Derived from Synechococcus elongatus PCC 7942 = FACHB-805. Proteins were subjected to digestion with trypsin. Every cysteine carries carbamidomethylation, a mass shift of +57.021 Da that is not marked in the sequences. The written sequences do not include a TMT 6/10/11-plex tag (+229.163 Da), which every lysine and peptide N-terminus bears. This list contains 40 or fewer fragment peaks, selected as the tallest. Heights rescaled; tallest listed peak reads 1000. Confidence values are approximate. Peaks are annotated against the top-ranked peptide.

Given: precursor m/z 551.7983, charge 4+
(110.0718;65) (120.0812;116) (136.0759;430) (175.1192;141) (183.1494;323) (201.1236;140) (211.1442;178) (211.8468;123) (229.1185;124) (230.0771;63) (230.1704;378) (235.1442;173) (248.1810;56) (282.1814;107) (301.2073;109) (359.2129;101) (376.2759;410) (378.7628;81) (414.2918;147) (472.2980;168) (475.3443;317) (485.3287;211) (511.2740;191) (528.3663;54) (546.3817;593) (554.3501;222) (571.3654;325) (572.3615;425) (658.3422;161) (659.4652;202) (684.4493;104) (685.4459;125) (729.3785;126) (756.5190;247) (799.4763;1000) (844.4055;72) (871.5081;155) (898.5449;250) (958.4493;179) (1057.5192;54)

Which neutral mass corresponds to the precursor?
2203.164 Da; that is (m/z − 1.00728) times 4.

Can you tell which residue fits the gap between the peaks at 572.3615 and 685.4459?
That is a gap of 113.0844, so it matches leucine or isoleucine (L/I) (residue mass 113.0841).

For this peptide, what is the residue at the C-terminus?
The residue is arginine (R).

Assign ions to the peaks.
175.12 is y1; 511.27 is y5; 658.34 is y6; 729.38 is y7; 844.41 is y8; 958.45 is y9; 1057.52 is y10; 301.21 is b1; 414.29 is b2; 485.33 is b3; 572.36 is b4; 685.45 is b5; 871.51 is b7; 554.35 is b4-H2O; 110.07 is immonium H; 120.08 is immonium F; 136.08 is immonium Y; 230.17 is whole tag

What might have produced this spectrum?
ALASLADIYVNDAFGAAHR (confident, 99%)
Probably mixed in: EIVIDVPLAVK [z=3] - 376.28 is y1; 472.30 is b2; 475.34 is y2; 546.38 is y3; 571.37 is b3; 659.47 is y4; 684.45 is b4; 756.52 is y5; 799.48 is b5; 898.54 is b6